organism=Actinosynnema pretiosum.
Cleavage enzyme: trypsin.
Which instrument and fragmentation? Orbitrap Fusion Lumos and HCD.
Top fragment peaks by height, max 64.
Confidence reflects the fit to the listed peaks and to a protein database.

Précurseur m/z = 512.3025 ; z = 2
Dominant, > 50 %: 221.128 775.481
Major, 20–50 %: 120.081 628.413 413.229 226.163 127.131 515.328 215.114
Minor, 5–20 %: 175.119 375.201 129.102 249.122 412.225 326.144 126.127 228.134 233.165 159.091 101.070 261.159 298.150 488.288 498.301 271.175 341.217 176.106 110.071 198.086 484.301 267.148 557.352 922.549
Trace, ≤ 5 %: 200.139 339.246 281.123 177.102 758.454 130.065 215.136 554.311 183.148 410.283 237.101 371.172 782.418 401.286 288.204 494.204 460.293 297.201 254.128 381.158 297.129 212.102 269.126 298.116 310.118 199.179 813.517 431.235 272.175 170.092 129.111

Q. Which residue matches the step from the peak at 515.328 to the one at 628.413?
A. A difference of 113.085 is observed; it matches leucine or isoleucine (L/I), residue mass 113.084.

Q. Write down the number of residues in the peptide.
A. It has 8 residues.

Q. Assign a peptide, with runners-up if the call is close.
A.
* TFFLNLIR | 0.99

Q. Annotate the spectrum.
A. immonium F at 120.081, y1 at 175.119, LN-CO internal at 200.139, a2 at 221.128, LN internal at 228.134, FL-CO internal at 233.165, b2 at 249.122, FL internal at 261.159, y2-NH3 at 271.175, y2 at 288.204, LNL internal at 341.217, FLN internal at 375.201, y3 at 401.286, FLNL internal at 488.288, y4-NH3 at 498.301, y4 at 515.328, y5 at 628.413, y6-NH3 at 758.454, y6 at 775.481, y7 at 922.549

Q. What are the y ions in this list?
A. y1, y2, y3, y4, y5, y6 and y7.

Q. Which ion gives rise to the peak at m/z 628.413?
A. m/z 628.413, ion y5, the last 5 residues (LNLIR), charge 1+.

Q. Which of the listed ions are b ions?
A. b2.